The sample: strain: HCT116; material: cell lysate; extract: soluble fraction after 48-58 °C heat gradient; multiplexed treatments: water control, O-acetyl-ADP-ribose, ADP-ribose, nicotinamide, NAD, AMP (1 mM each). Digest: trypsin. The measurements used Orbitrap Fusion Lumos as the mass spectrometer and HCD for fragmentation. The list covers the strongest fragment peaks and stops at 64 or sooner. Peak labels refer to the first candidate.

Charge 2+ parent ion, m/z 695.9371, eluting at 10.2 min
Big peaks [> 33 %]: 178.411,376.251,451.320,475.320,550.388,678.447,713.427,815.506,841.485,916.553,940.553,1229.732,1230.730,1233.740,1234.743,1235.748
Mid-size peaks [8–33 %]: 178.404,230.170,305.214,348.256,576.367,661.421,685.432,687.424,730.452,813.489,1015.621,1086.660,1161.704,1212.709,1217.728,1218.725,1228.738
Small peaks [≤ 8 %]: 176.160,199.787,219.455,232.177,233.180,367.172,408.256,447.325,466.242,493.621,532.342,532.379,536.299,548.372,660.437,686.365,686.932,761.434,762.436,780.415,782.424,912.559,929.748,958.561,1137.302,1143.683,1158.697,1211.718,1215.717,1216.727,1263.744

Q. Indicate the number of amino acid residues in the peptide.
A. The peptide has 7 residues.

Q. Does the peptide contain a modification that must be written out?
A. Yes: a TMTpro tag on the N-terminus and a TMTpro tag on K7.

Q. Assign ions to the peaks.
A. 451.320 -> y1 +K[TMTpro]; 550.388 -> y2 +V; 678.447 -> y3 +Q; 815.506 -> y4 +H; 408.256 -> y4 2+; 916.553 -> y5 +T; 1015.621 -> y6 +V; 376.251 -> b1 +[TMTpro]-A; 475.320 -> b2 +V; 576.367 -> b3 +T; 713.427 -> b4 +H; 841.485 -> b5 +Q; 940.553 -> b6 +V; 532.379 -> y2-H2O; 660.437 -> y3-H2O; 661.421 -> y3-NH3; 348.256 -> a1; 447.325 -> a2; 548.372 -> a3; 685.432 -> a4; 813.489 -> a5; 912.559 -> a6; 686.932 -> precursor-H2O 2+; 687.424 -> precursor-NH3 2+; 367.172 -> internal THQ; 466.242 -> internal VTHQ; 305.214 -> whole tag

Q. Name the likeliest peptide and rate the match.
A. [TMTpro]-AVTHQVK[TMTpro]
Est. probability: 0.99
Other candidates: none close

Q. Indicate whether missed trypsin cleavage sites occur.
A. The peptide contains none.

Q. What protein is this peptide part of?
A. Zinc finger CCCH domain-containing protein 15 (ZC3H15, Q8WU90), residues 45 to 51.